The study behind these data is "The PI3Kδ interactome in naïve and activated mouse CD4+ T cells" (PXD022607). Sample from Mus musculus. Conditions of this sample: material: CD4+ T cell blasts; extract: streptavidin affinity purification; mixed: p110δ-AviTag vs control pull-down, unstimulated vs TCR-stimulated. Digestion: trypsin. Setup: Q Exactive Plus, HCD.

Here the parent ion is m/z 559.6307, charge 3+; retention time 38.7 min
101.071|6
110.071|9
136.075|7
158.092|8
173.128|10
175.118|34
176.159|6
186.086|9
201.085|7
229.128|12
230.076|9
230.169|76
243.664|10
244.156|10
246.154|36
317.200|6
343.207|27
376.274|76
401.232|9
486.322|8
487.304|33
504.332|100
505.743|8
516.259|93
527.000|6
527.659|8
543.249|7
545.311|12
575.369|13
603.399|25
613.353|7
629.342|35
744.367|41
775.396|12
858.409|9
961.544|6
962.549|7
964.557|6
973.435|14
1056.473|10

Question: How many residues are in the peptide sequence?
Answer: Residues: 11.

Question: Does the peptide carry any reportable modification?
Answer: Yes. Mods: a TMT 6/10/11-plex tag on the N-terminus and a TMT 6/10/11-plex tag on K11.

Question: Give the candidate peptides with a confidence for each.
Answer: [TMT6plex]-NGDIDNDTVQK[TMT6plex] (99%)

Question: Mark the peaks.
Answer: y(1) at 376.274, y(2) at 504.332, y(3) at 603.399, b(2) at 401.232, b(3) at 516.259, b(4) at 629.342, b(5) at 744.367, b(6) at 858.409, b(7) at 973.435, y(2)-H2O at 486.322, y(2)-NH3 at 487.304, y(2)-NH3 2+ at 244.156, b(8)-H2O at 1056.473, int. DN at 230.076, imm. Q at 101.071, tag ion at 230.169

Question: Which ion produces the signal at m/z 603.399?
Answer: For m/z 603.399, the assignment is y(3): the last 3 residues (VQK), charge 1+.

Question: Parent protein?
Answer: ATP-dependent 6-phosphofructokinase, platelet type (Pfkp, Q9WUA3), residues 150 to 160.

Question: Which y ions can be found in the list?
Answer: y1, y2 and y3.